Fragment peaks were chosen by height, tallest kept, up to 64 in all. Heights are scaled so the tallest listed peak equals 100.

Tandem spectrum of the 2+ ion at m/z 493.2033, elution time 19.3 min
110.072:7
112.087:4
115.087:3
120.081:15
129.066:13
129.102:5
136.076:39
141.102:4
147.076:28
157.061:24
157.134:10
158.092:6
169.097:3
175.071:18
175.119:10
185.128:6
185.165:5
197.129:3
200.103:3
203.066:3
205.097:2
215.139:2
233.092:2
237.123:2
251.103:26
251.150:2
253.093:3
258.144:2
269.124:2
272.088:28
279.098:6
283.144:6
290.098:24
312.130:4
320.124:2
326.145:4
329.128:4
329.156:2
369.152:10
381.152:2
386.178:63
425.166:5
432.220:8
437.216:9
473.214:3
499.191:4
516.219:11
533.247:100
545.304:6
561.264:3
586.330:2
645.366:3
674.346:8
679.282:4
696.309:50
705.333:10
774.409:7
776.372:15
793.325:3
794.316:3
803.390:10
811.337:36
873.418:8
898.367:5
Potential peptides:
  SSDYFGN[Ammonia-loss]GR (more likely than not)
Observed mass: 984.392 Da
Annotation:
ion	m/z
y1 +R	175.12
y3 +N[Ammonia-loss]G	329.16
y4 +G	386.18
y5 +F	533.25
y6 +Y	696.31
y7 +D	811.34
y8 +S	898.37
b2 +SS	175.07
b3 +D	290.10
y1-NH3	158.09
y3-NH3	312.13
y4-NH3	369.15
y5-NH3	516.22
y6-NH3	679.28
y7-H2O	793.33
y7-NH3	794.32
b2-H2O	157.06
b3-H2O	272.09
a2	147.08
int SD	203.07
int FG	205.10
int DY-CO	251.10
int DY	279.10
immonium R-NH3	112.09
immonium F	120.08
immonium Y	136.08

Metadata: The sample was obtained from Homo sapiens. Experimental condition: material: sputum. Digest: trypsin. For these measurements the instrument was Q Exactive HF.